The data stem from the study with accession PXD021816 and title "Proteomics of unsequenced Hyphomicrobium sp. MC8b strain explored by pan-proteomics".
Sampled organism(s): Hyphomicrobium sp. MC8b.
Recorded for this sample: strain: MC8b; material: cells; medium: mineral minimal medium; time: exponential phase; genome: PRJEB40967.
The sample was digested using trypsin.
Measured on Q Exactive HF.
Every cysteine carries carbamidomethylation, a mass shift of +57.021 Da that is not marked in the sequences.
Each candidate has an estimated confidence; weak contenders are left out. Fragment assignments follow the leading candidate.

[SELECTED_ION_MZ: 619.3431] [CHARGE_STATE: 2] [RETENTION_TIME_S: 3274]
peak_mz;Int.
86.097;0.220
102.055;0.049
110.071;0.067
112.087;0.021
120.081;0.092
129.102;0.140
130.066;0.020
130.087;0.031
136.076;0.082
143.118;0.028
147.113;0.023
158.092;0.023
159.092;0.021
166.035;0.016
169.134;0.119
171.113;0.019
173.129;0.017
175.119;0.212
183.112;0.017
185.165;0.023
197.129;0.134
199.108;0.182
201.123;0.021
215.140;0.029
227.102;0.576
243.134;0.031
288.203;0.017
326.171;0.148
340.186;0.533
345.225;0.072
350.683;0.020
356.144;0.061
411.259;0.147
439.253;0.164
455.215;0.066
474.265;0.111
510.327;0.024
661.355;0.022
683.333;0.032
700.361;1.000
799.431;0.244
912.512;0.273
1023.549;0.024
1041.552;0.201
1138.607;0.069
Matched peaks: {"175.119": "y1", "345.225": "y3", "474.265": "y4", "700.361": "y6", "350.683": "y6 2+", "799.431": "y7", "912.512": "y8", "1041.552": "y9", "1138.607": "y10", "197.129": "b2", "326.171": "b3", "439.253": "b4", "158.092": "y1-NH3", "683.333": "y6-NH3", "1023.549": "y9-H2O", "169.134": "a2", "411.259": "a4", "143.118": "int(VA-CO)", "171.113": "int(VA)", "199.108": "int(PE-CO)", "215.140": "int(EL-CO)", "227.102": "int(PE)", "243.134": "int(EL)", "340.186": "int(PEL)", "356.144": "int(PEE)", "455.215": "int(VPEE)", "86.097": "immonium L/I", "102.055": "immonium E", "112.087": "immonium R-NH3"}
Candidate sequences:
  VPELVPEEVAR 0.99
PTMs: none
Formula: C55H92N14O18
Calculated mass: 1236.6714 Da
Precursor mass error: +0.2 ppm
Bond coverage: 8 of 10
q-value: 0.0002
Neutral mass: 1236.672 Da
Order not shown by the fragments: P6-E7, V9-A10